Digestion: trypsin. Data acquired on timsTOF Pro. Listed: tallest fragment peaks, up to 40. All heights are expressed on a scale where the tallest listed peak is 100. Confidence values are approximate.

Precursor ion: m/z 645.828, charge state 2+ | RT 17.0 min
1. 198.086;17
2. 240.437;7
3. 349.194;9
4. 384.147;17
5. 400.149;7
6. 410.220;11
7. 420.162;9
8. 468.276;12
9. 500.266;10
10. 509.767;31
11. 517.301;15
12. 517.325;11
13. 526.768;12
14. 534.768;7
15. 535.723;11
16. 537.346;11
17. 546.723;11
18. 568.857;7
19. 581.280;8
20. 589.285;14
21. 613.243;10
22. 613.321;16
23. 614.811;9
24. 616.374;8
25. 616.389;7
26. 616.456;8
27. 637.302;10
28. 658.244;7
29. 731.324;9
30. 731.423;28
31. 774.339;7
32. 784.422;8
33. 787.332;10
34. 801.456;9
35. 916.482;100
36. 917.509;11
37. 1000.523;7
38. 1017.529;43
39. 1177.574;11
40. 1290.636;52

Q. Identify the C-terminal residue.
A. Arginine (R)

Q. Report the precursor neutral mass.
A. 1289.641 Da, i.e. (m/z − 1.00728) × 2.

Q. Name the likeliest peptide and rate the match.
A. LC(cam)TDANVDKVR
Probability: 99%

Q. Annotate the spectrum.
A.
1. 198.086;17 [n/a]
2. 240.437;7 [n/a]
3. 349.194;9 [n/a]
4. 384.147;17 [n/a]
5. 400.149;7 [n/a]
6. 410.220;11 [n/a]
7. 420.162;9 [n/a]
8. 468.276;12 [n/a]
9. 500.266;10 [y9-H2O++]
10. 509.767;31 [n/a]
11. 517.301;15 [y4]
12. 517.325;11 [n/a]
13. 526.768;12 [n/a]
14. 534.768;7 [n/a]
15. 535.723;11 [n/a]
16. 537.346;11 [n/a]
17. 546.723;11 [n/a]
18. 568.857;7 [n/a]
19. 581.280;8 [n/a]
20. 589.285;14 [y10++]
21. 613.243;10 [n/a]
22. 613.321;16 [n/a]
23. 614.811;9 [n/a]
24. 616.374;8 [y5]
25. 616.389;7 [n/a]
26. 616.456;8 [n/a]
27. 637.302;10 [prec-NH3++]
28. 658.244;7 [b6-NH3]
29. 731.324;9 [n/a]
30. 731.423;28 [n/a]
31. 774.339;7 [b7]
32. 784.422;8 [y7-NH3]
33. 787.332;10 [n/a]
34. 801.456;9 [y7]
35. 916.482;100 [y8]
36. 917.509;11 [n/a]
37. 1000.523;7 [y9-NH3]
38. 1017.529;43 [y9]
39. 1177.574;11 [y10]
40. 1290.636;52 [prec]